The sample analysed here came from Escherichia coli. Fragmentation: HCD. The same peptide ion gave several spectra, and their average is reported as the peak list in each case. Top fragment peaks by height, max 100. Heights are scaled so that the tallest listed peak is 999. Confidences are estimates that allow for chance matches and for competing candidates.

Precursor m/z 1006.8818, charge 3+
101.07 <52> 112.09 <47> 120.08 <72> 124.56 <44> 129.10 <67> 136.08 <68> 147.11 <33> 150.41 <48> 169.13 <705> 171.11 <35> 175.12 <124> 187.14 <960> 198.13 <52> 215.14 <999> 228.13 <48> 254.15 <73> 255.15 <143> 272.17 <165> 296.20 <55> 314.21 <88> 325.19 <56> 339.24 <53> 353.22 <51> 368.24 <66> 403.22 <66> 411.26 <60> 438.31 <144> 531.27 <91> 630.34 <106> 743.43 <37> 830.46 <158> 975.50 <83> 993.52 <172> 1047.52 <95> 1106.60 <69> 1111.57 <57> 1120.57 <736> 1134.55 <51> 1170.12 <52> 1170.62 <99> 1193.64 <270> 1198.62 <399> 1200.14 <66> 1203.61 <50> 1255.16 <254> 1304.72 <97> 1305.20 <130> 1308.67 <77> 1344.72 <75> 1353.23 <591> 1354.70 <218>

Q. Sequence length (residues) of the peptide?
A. 29 residues.

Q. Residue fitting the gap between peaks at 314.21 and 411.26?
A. Delta = 97.05; match: proline (P) (residue mass 97.05).

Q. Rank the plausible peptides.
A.
1. TLVPVLGVPVQSAALSGVDSLYSIVQMPR with a sodium ion in place of a proton (+21.982 Da) (unlocalised) (very strong)

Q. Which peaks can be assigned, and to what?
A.
101.07 → imm Q
112.09 → imm R-NH3
136.08 → imm Y
171.11 → internal LG
175.12 → y1
187.14 → a2
215.14 → b2
228.13 → internal VQ
254.15 → internal GVP
255.15 → y2-NH3
272.17 → y2
296.20 → b3-H2O
314.21 → b3
325.19 → internal PVQ
353.22 → internal GVPV
403.22 → y3
411.26 → b4
531.27 → y4
630.34 → y5
743.43 → y6
830.46 → y7
975.50 → y8-H2O
993.52 → y8
1106.60 → y9
1111.57 → y21-H2O++
1120.57 → y21++
1170.12 → y22++
1170.62 → y22++ M+1
1193.64 → y10
1198.62 → y23++
1255.16 → y24++
1304.72 → y25++
1305.20 → y25++ M+1
1344.72 → y26-NH3++
1353.23 → y26++

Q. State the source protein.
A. N5-carboxyaminoimidazole ribonucleotide mutase (purE, P0AG18), residues 84 to 112.

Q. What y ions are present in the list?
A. y1, y2, y3, y4, y5, y6, y7, y8, y9, y10, y21, y22, y23, y24, y25 and y26.

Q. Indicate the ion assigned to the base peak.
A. That's b2 at m/z 215.14, in other words the first 2 residues (TL), charge 1+.